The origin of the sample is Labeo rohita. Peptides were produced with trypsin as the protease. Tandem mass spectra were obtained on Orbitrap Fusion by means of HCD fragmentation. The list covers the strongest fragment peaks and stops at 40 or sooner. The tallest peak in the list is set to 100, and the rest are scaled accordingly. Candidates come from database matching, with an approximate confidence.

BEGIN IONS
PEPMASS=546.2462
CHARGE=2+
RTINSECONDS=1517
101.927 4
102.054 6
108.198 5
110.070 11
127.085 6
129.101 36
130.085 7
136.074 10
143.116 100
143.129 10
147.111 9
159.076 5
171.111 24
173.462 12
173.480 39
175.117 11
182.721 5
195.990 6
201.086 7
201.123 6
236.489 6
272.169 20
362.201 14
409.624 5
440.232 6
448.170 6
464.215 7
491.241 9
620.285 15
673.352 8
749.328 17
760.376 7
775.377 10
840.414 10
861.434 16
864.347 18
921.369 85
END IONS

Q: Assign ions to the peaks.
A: 147.111 -> y1; 362.201 -> y4; 491.241 -> y5; 620.285 -> y6; 749.328 -> y7; 864.347 -> y8; 921.369 -> y9; 171.111 -> b2; 129.101 -> y1-18; 130.085 -> y1-17; 201.123 -> y2-17; 143.116 -> a2; 159.076 -> internal SA; 102.054 -> imm(E)

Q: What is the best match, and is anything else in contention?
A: GLGDEEEGSAK (confident)